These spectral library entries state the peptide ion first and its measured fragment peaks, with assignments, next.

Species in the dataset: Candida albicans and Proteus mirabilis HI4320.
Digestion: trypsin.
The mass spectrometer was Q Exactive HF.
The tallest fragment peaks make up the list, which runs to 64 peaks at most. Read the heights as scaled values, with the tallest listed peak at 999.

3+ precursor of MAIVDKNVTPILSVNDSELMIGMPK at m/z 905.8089
120.0813 255
129.1028 471 y1-H2O
130.0866 165 y1-NH3
136.0759 259
147.1129 408 y1
157.0979 120
159.1132 116
169.0976 193
171.1138 149
175.0900 319 a2
183.1496 967
197.0923 139
199.1810 111
201.1241 125
203.0847 551 b2
205.0977 129
211.1445 570
214.1192 457
217.0822 101
218.1502 106
226.1194 137
226.1567 158 y2-H2O
235.1089 121
244.1298 99
244.1342 112
244.1659 999 y2
256.1663 379
276.1346 185
302.1549 136 int(MIG)
316.1694 461 b3
321.1758 144 b6-NH3(2+)
326.1695 513
327.2061 114
342.1298 106
375.2046 151 y3
388.2548 169
393.2517 119
432.2275 378 y4
434.2617 127
446.1526 104 int(NDSE)
544.2748 111
545.3107 219 y5
564.2763 107
571.3239 175
628.3430 296
657.3652 102
676.3500 168 y6
759.3818 329
772.4083 106 b7
789.4320 122 y7
858.4436 223
929.4841 110
930.4924 128
972.5288 134 b9
1005.4983 130 y9
1043.5234 167
1104.4774 103
1114.5582 118
1115.5728 207
1120.5328 104 y10
1234.5890 130 y11
1284.6538 115
1285.6615 151
1286.6912 99
Est. probability: 0.99

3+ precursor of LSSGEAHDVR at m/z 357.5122
120.0805 26
125.1072 36
129.0657 68
129.1020 63
130.0864 30
136.0756 26
141.0660 85
145.0609 58 int(SG)
147.0764 107 int(SS-CO)
147.1131 53
155.1177 39
157.0611 76 int(SS-H2O)
157.1089 26 y1-H2O
158.0921 60 y1-NH3
159.0760 85 int(GE-CO)
173.1287 97 a2
175.0720 31 int(SS)
175.1188 298 y1
181.1085 41 int(AH-CO)
183.1132 29 b2-H2O
183.1494 42
187.0710 82 int(GE)
195.1144 35 y3(2+)
201.1232 51 b2
209.1028 50 int(AH)
214.0825 84
215.1047 27 int(DV)
216.3393 25
217.6731 35
240.1333 187
244.1654 48
250.1883 26
253.0926 101 int(HD)
256.1305 43
257.1604 39 y2-NH3
258.1110 28
260.1971 38
263.6403 50 y4(2+)
264.0280 58
267.1154 56
274.1020 87 int(SGE)
274.1870 999 y2
284.1739 25
287.0079 66
289.6326 35
290.1472 34
302.8229 44
304.1500 77
313.1525 191
324.1284 84 int(AHD)
370.1695 26
389.2121 186 y3
395.1641 31 int(GEAH)
403.2310 27
440.1825 55
510.1932 43
516.3141 27
526.2733 180 y4
587.3474 47
597.3113 230 y5
726.3490 58 y6
727.3429 29
783.3704 175 y7
870.3981 44 y8
Est. probability: 0.99